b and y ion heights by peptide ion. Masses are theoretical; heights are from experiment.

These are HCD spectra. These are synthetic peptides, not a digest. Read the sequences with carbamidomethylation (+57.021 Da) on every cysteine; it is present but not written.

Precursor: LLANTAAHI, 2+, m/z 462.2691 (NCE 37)
269.161 , 1000 (y2)
227.175 , 310 (b2)
340.198 , 260 (y3)
697.363 , 260 (y7)
512.283 , 100 (y5)
626.326 , 100 (y6)
810.447 , 40 (y8)
132.102 , 20 (y1)
298.213 , 10 (b3)

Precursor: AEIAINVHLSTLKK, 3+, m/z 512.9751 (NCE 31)
612.377 , 1000 (y11²⁺)
668.919 , 850 (y12²⁺)
201.087 , 820 (b2)
576.859 , 510 (y10²⁺)
520.317 , 310 (y9²⁺)
826.515 , 220 (y7)
147.113 , 140 (y1)
689.456 , 120 (y6)
314.171 , 110 (b3)
576.372 , 110 (y5)
1039.626 , 110 (y9)
275.208 , 80 (y2)
413.761 , 80 (y7²⁺)
925.583 , 70 (y8)
733.440 , 60 (y13²⁺)
463.295 , 50 (y8²⁺)
385.208 , 40 (b4)
489.340 , 30 (y4)
1152.710 , 30 (y10)
388.292 , 20 (y3)
1223.747 , 10 (y11)

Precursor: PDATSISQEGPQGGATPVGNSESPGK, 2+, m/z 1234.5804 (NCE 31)
971.479 , 1000 (y10)
301.187 , 580 (y3)
1539.740 , 410 (y17)
775.358 , 390 (y8)
1257.607 , 330 (y14)
388.219 , 300 (y4)
1072.527 , 220 (y11)
1482.718 , 220 (y16)
1883.873 , 190 (y20)
385.172 , 180 (b4)
929.421 , 160 (b9)
472.204 , 140 (b5)
284.124 , 120 (b3)
604.294 , 120 (y6)
1200.585 , 120 (y13)
1497.682 , 110 (b16)
585.288 , 100 (b6)
718.337 , 100 (y7)
1668.782 , 100 (y18)
986.443 , 90 (b10)
1211.554 , 90 (b12)
517.262 , 50 (y5)
1143.564 , 50 (y12)
213.087 , 40 (b2)
672.320 , 40 (b7)
800.378 , 40 (b8)
204.134 , 30 (y2)

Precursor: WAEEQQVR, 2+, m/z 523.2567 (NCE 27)
788.390 , 1000 (y6)
859.427 , 610 (y7)
258.124 , 430 (b2)
659.347 , 390 (y5)
530.305 , 300 (y4)
175.119 , 180 (y1)
402.246 , 170 (y3)
274.187 , 130 (y2)
387.166 , 90 (b3)
516.209 , 40 (b4)
394.698 , 20 (y6²⁺)
644.267 , 20 (b5)
430.217 , 10 (y7²⁺)

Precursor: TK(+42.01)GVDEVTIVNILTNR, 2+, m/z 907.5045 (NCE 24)
1043.621 , 1000 (y9)
1542.849 , 710 (y14)
829.489 , 650 (y7)
1386.759 , 600 (y12)
272.160 , 570 (b2)
730.421 , 520 (y6)
942.573 , 370 (y8)
1142.689 , 370 (y10)
503.294 , 340 (y4)
428.250 , 300 (b4)
771.388 , 300 (b7)
390.210 , 250 (y3)
329.182 , 240 (b3)
1271.732 , 240 (y11)
543.277 , 170 (b5)
672.320 , 160 (b6)
985.520 , 150 (b9)
872.436 , 120 (b8)
1311.715 , 120 (b12)
616.378 , 110 (y5)
1084.589 , 110 (b10)
1485.827 , 90 (y13)
289.162 , 60 (y2)
856.981 , 60 (y15²⁺)
1198.631 , 60 (b11)
1424.800 , 60 (b13)
175.119 , 40 (y1)
1525.847 , 10 (b14)

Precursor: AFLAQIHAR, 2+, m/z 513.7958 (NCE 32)
695.395 , 1000 (y6)
808.479 , 660 (y7)
219.113 , 610 (b2)
624.358 , 500 (y5)
496.299 , 310 (y4)
332.197 , 250 (b3)
383.215 , 250 (y3)
404.743 , 240 (y7²⁺)
348.201 , 200 (y6²⁺)
246.156 , 110 (y2)
175.119 , 90 (y1)
478.277 , 70 (y8²⁺)
403.234 , 50 (b4)
312.682 , 40 (y5²⁺)
531.293 , 30 (b5)
781.436 , 20 (b7)
955.547 , 10 (y8)

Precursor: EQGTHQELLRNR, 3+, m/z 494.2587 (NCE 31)
612.334 , 1000 (y10²⁺)
533.299 , 380 (y8²⁺)
464.770 , 270 (y7²⁺)
583.823 , 120 (y9²⁺)
336.219 , 80 (y5²⁺)
400.741 , 60 (y6²⁺)
676.363 , 50 (y11²⁺)
258.108 , 40 (b2)
175.119 , 30 (y1)
289.162 , 20 (y2)
653.829 , 20 (b11²⁺)
553.237 , 10 (b5)

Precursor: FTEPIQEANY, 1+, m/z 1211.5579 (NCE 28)
834.399 , 1000 (y7)
624.262 , 350 (y5)
845.404 , 330 (b7)
716.361 , 280 (b6)
916.441 , 250 (b8)
588.303 , 180 (b5)
475.219 , 150 (b4)
378.166 , 100 (b3)
1030.484 , 100 (b9)
963.442 , 90 (y8)
249.123 , 60 (b2)
296.124 , 60 (y2)
367.161 , 60 (y3)
496.204 , 40 (y4)
737.346 , 20 (y6)
182.081 , 10 (y1)

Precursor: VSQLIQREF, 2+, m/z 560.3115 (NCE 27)
692.373 , 1000 (y5)
805.457 , 840 (y6)
579.289 , 730 (y4)
1020.547 , 370 (y8)
933.515 , 320 (y7)
451.230 , 310 (y3)
315.166 , 280 (b3)
428.250 , 270 (b4)
187.108 , 140 (b2)
166.086 , 120 (y1)
467.261 , 120 (y7²⁺)
510.777 , 90 (y8²⁺)
825.494 , 90 (b7)
477.772 , 70 (b8²⁺)
541.334 , 70 (b5)
954.537 , 70 (b8)
346.690 , 40 (y5²⁺)
295.129 , 30 (y2)
413.251 , 20 (b7²⁺)

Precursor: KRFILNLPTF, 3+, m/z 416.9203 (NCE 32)
166.086 , 1000 (y1)
772.483 , 570 (b6)
885.567 , 220 (b7)
658.440 , 170 (b5)
386.745 , 120 (b6²⁺)
443.287 , 110 (b7²⁺)
267.134 , 100 (y2)
545.356 , 100 (b4)
432.272 , 40 (b3)
285.203 , 30 (b2)
364.187 , 20 (y3)
491.813 , 20 (b8²⁺)
329.724 , 10 (b5²⁺)

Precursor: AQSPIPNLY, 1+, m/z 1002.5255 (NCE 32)
506.261 , 1000 (y4)
287.135 , 120 (b3)
200.103 , 90 (b2)
497.272 , 90 (b5)
409.208 , 70 (y3)
384.188 , 60 (b4)
716.398 , 60 (y6)
295.165 , 50 (y2)
803.430 , 40 (y7)
619.345 , 30 (y5)
821.452 , 30 (b8)
182.081 , 20 (y1)
708.367 , 20 (b7)

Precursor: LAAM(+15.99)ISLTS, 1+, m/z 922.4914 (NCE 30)
403.201 , 1000 (b4)
256.166 , 360 (b3)
516.285 , 340 (b5)
603.317 , 260 (b6)
185.128 , 230 (b2)
716.401 , 50 (b7)

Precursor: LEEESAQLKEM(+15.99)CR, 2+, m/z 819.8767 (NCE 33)
243.134 , 1000 (b2)
739.323 , 780 (y5)
698.813 , 660 (y11²⁺)
852.407 , 630 (y6)
611.228 , 570 (y4)
980.465 , 540 (y7)
1138.534 , 450 (y9)
372.177 , 440 (b3)
569.771 , 380 (y9²⁺)
1051.502 , 380 (y8)
763.335 , 350 (y12²⁺)
634.292 , 320 (y10²⁺)
482.185 , 240 (y3)
787.347 , 180 (b7)
1267.577 , 180 (y10)
501.219 , 170 (b4)
1396.620 , 170 (y11)
335.150 , 160 (y2)
175.119 , 150 (y1)
659.288 , 140 (b6)
900.431 , 120 (b8)
526.255 , 110 (y8²⁺)
588.251 , 100 (b5)
1157.568 , 80 (b10)
426.707 , 20 (y6²⁺)
490.736 , 20 (y7²⁺)
1304.604 , 20 (b11)